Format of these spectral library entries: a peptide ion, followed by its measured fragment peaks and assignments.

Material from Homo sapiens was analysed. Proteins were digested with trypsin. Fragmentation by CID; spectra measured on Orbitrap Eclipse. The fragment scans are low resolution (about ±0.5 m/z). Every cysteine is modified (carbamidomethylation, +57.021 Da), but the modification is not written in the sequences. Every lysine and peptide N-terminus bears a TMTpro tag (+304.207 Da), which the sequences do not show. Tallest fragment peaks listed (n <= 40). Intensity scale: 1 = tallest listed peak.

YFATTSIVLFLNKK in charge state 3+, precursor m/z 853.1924
451.3 / 0.253 = y1
548.4 / 0.530
549.4 / 0.181
686.2 / 0.186 = b3 or y6++
724.8 / 0.169 = b10++
760.5 / 0.180
786.3 / 0.269
799.6 / 0.259
807.4 / 0.182
808.7 / 0.450
809.7 / 0.193
815.7 / 0.281
817.2 / 0.186
818.0 / 0.282
820.8 / 0.191
825.0 / 0.196
827.1 / 0.168
832.0 / 0.176
833.0 / 0.216
835.2 / 0.442 = y9++
836.4 / 0.229
886.2 / 0.166 = y10++
927.3 / 0.169
948.8 / 0.351
962.8 / 0.166
972.0 / 0.181 = y12++
975.1 / 0.211
996.6 / 0.190
997.8 / 0.195 = y3
1004.1 / 0.184
1005.3 / 0.822
1027.5 / 0.166
1045.9 / 0.169
1053.9 / 0.321 = b13++
1164.9 / 0.214
1198.9 / 0.434
1200.0 / 0.406
1201.1 / 0.631
1202.0 / 1.000
1202.8 / 0.180
Posterior probability: 0.99